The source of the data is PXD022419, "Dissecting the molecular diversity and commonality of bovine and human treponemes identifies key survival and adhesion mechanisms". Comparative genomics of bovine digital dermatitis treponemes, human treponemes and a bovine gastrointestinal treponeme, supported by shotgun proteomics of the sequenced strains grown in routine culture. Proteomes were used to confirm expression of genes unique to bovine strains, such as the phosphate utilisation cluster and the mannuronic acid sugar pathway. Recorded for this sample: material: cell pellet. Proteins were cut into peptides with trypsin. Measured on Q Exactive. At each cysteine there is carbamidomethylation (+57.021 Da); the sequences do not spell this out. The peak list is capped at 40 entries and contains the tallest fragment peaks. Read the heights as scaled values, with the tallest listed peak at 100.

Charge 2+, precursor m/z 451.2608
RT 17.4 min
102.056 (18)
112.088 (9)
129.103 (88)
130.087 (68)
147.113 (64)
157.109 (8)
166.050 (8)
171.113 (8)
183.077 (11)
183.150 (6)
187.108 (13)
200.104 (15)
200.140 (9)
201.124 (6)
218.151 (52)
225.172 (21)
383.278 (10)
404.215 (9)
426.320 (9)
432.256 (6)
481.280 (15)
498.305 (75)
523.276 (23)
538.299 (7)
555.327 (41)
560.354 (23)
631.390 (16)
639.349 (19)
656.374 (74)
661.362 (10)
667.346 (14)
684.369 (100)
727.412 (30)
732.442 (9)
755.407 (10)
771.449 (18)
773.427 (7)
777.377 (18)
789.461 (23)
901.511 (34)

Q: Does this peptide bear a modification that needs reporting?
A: Nope.

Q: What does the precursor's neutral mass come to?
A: 900.507 Da [(m/z − 1.00728) × 2].

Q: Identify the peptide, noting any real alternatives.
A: {"RIIDGEAK": "firm"}

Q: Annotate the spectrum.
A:
m/z 102.06: immonium E
m/z 112.09: immonium R-NH3
m/z 129.10: y1-H2O
m/z 130.09: y1-NH3
m/z 147.11: y1
m/z 200.14: y2-H2O
m/z 201.12: y2-NH3
m/z 218.15: y2
m/z 383.28: b3
m/z 404.22: y4
m/z 481.28: b4-NH3
m/z 498.31: b4
m/z 538.30: b5-NH3
m/z 555.33: b5
m/z 656.37: a6
m/z 667.35: b6-NH3
m/z 684.37: b6
m/z 727.41: a7
m/z 755.41: b7
m/z 901.51: parent
Another precursor seems to contribute: IGTAGSLRK, charge 2, m/z 451.78; its peaks: b2 171.11, y5 560.35, y6 631.39, y7 732.44, y8 789.46